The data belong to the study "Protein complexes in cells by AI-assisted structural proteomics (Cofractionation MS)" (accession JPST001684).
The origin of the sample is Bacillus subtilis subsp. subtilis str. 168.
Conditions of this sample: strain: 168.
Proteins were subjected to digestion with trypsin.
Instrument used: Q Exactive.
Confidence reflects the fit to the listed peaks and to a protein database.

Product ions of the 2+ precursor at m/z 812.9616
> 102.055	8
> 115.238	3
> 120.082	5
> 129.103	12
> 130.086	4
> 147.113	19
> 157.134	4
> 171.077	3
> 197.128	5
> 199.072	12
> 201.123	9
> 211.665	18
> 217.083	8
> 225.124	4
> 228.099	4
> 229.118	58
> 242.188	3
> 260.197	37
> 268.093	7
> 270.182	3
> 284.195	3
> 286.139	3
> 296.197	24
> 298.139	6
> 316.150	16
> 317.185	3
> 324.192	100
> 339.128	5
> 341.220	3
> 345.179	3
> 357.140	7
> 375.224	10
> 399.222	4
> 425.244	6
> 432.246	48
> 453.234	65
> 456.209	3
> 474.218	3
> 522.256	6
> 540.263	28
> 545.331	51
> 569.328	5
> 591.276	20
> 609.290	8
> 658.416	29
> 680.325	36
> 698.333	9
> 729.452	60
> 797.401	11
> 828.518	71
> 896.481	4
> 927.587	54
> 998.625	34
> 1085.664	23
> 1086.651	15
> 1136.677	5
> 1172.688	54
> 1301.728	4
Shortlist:
* [-17.0265]-QIVESSAVVAILGDLK	99%
Modifications: cyclisation to pyroglutamate on the N-terminus; Molecular formula: C73H125N17O24; Theoretical neutral mass: 1623.9083 Da; Backbone bonds with an ion: 14 of 15; Protein: Putative NAD(P)H nitroreductase YodC (yodC, P81102); Taxon: Bacillus subtilis; Stretches of unproven order: Q1-I2
Peak labels:
> 102.055	8 (immonium E)
> 115.238	3 (?)
> 120.082	5 (?)
> 129.103	12 (y1-H2O)
> 130.086	4 (y1-NH3)
> 147.113	19 (y1)
> 157.134	4 (?)
> 171.077	3 (?)
> 197.128	5 (a2)
> 199.072	12 (ES-H2O internal)
> 201.123	9 (VE-CO internal)
> 211.665	18 (?)
> 217.083	8 (ES internal)
> 225.124	4 (b2)
> 228.099	4 (?)
> 229.118	58 (VE internal)
> 242.188	3 (y2-H2O)
> 260.197	37 (y2)
> 268.093	7 (?)
> 270.182	3 (AVV internal)
> 284.195	3 (VAI internal)
> 286.139	3 (LGD internal)
> 296.197	24 (a3)
> 298.139	6 (VES-H2O internal)
> 316.150	16 (VES internal)
> 317.185	3 (?)
> 324.192	100 (b3)
> 339.128	5 (?)
> 341.220	3 (AVVA internal)
> 345.179	3 (SSAV internal)
> 357.140	7 (?)
> 375.224	10 (y3)
> 399.222	4 (ILGD internal)
> 425.244	6 (?)
> 432.246	48 (y4)
> 453.234	65 (b4)
> 456.209	3 (?)
> 474.218	3 (?)
> 522.256	6 (b5-H2O)
> 540.263	28 (b5)
> 545.331	51 (y5)
> 569.328	5 (?)
> 591.276	20 (?)
> 609.290	8 (b6-H2O)
> 658.416	29 (y6)
> 680.325	36 (b7-H2O)
> 698.333	9 (b7)
> 729.452	60 (y7)
> 797.401	11 (b8)
> 828.518	71 (y8)
> 896.481	4 (b9)
> 927.587	54 (y9)
> 998.625	34 (y10)
> 1085.664	23 (y11)
> 1086.651	15 (?)
> 1136.677	5 (?)
> 1172.688	54 (y12)
> 1301.728	4 (y13)